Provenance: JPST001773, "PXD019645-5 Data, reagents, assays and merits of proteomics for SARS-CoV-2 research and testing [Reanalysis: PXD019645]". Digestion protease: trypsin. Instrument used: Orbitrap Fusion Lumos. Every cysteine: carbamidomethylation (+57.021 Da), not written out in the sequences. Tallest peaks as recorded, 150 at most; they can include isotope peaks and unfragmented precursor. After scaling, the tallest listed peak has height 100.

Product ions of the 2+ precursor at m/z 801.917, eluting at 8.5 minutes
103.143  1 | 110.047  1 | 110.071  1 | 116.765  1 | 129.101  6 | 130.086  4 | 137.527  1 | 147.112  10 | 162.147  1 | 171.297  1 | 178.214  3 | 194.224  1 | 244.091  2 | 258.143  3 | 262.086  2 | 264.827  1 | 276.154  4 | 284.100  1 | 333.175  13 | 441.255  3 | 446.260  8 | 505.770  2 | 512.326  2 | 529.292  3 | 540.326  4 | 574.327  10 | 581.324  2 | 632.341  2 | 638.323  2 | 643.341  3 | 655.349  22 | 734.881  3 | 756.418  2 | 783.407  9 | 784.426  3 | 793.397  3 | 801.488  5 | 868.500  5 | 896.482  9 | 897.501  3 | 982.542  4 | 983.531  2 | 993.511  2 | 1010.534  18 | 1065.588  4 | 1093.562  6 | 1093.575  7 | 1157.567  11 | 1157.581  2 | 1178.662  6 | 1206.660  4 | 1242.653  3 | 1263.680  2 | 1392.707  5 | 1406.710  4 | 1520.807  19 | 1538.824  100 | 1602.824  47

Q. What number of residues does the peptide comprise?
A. The peptide has 14 residues.

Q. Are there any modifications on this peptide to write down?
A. Yes, it carries oxidation on M10.

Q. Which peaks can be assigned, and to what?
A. y1 +K 147.112 | y2 +E 276.154 | y3 +G 333.175 | y4 +L 446.260 | b4 441.255 | b5 +V 540.326 | b6 +D 655.349 | b7 +Q 783.407 | b8 +L 896.482 | b9 +N 1010.534 | b9++ 505.770 | b10 +M[Oxidation] 1157.567 | y1-H2O 129.101 | y1-NH3 130.086 | y2-H2O 258.143 | y5-CH4SO 529.292 | y6-CH4SO 643.341 | y7-CH4SO 756.418 | b6-NH3 638.323 | b9-NH3 993.511 | b10-CH4SO 1093.575 | b11-CH4SO 1206.660 | b12-CH4SO 1263.680 | b13-CH4SO 1392.707 | a5 512.326 | a8 868.500 | a9 982.542 | p-NH3++ 793.397 | p 1602.824

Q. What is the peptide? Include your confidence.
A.
1) RGLNVDQLNM[Oxidation]LGEK: 99%

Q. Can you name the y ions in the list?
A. y1, y2, y3 and y4.

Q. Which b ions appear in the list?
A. b4, b5, b6, b7, b8, b9 and b10.

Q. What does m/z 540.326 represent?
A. What appears at m/z 540.326 is b5, namely the first 5 residues (RGLNV), charge 1+.

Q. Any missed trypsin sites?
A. 1 missed: after R1.